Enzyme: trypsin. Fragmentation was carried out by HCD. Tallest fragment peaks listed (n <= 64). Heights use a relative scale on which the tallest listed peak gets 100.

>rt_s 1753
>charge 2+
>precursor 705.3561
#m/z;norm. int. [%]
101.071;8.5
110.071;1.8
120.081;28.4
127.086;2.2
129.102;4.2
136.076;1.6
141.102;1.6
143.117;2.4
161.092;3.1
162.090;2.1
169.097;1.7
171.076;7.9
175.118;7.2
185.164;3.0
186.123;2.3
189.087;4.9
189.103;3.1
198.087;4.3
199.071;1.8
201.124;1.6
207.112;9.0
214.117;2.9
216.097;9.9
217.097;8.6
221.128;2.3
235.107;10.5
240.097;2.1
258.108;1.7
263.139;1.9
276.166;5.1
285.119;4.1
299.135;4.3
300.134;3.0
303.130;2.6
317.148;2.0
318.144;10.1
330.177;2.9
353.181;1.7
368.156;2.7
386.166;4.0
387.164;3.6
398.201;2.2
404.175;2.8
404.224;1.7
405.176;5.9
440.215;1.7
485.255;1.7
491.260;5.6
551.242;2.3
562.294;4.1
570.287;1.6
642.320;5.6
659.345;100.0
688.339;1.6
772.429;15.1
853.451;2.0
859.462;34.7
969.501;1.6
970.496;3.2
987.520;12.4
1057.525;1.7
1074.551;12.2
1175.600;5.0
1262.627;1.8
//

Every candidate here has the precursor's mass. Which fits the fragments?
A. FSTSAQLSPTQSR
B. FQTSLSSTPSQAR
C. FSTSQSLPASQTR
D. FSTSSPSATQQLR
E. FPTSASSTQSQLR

C. The counts of b and y ions that match are 7 for A, 4 for B, 15 for C, 6 for D and 2 for E.

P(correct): 0.99
Fragment annotation: y6 659.345; y8 859.462; imm(F) 120.081; y7 772.429; y9 987.520; y10 1074.551; b2 235.107; b3-H2O 318.144; int(SQ) 216.097; a2 207.112; b2-H2O 217.097; imm(Q) 101.071; int(ST-H2O) 171.076; y1 175.118; b4-H2O 405.176; y4 491.260; y6-NH3 642.320; y2 276.166; y11 1175.600; int(ST) 189.087; int(SQ-H2O) 198.087; int(SQS-H2O) 285.119; y5 562.294; y9-NH3 970.496; int(ST-CO) 161.092; y6^2 330.177; int(STSQ) 404.175; int(SQS) 303.130; b5 551.242; y12 1262.627; y3 404.224; y10-NH3 1057.525; y9-H2O^2 485.255; int(PA) 169.097; int(PA-CO) 141.102; y9-H2O 969.501; int(SL) 201.124